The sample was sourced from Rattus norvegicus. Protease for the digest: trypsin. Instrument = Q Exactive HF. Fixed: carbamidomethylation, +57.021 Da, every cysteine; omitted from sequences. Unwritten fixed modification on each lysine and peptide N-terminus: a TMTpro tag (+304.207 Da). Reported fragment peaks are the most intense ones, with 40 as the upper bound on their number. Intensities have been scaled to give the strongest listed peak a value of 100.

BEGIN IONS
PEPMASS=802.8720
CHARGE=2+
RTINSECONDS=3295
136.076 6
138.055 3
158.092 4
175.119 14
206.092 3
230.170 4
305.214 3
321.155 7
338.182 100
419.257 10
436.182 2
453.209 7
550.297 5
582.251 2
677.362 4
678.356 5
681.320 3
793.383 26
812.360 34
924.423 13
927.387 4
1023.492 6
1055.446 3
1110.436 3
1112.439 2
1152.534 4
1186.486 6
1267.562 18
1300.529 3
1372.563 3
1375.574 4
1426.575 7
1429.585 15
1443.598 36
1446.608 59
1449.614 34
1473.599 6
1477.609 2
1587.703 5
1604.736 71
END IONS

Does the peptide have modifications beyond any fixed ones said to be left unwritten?
None.

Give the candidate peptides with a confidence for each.
NMQDMVEDYR (0.99)

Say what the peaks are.
m/z 175.12: y1+
m/z 338.18: y2+
m/z 453.21: y3+
m/z 582.25: y4+
m/z 681.32: y5+
m/z 812.36: y6+
m/z 927.39: y7+
m/z 1055.45: y8+
m/z 1186.49: y9+
m/z 419.26: b1+
m/z 550.30: b2+
m/z 678.36: b3+
m/z 793.38: b4+
m/z 924.42: b5+
m/z 1023.49: b6+
m/z 1152.53: b7+
m/z 1267.56: b8+
m/z 158.09: y1-NH3+
m/z 321.16: y2-NH3+
m/z 436.18: y3-NH3+
m/z 1604.74: p+
m/z 136.08: immonium Y
m/z 305.21: intact tag

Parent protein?
Keratin, type II cytoskeletal 1 (KRT1, P04264, Homo sapiens), residues 258 to 267.

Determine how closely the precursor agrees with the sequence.
Calc. m/z 802.8720, error 0.0 ppm.

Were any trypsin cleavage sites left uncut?
No, none.

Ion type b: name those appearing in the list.
b1, b2, b3, b4, b5, b6, b7 and b8.